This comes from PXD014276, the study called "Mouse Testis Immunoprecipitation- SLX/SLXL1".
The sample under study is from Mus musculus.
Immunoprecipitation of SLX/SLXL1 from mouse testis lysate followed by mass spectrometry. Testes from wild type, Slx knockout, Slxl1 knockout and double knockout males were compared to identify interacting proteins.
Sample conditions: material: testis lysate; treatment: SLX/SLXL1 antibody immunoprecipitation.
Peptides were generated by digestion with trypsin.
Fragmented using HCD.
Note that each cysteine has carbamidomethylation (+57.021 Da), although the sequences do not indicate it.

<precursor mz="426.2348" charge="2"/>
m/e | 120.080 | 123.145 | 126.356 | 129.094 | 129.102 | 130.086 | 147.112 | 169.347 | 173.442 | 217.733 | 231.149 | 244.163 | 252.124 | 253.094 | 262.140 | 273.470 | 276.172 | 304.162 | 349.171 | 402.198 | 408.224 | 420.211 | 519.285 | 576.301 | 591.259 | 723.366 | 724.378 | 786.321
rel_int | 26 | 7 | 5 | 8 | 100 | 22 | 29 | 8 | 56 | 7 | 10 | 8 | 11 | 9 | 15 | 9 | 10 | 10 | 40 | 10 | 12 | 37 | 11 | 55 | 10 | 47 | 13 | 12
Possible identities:
1. KFGVASDK (0.99)
Formula: C38H62N10O12 | Theoretical neutral mass: 850.4549 Da | Mass error: +0.2 ppm | Matched intensity: 67% | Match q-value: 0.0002 | Protein match: Pericentriolar material 1 protein (Pcm1, Q9R0L6) | Protein positions: 51-58
Annotation: 120.080 (immonium F) | 129.102 (y1-H2O) | 130.086 (y1-NH3) | 147.112 (y1) | 262.140 (y2) | 276.172 (b2) | 349.171 (y3) | 402.198 (y4-H2O) | 420.211 (y4) | 519.285 (y5) | 576.301 (y6) | 723.366 (y7)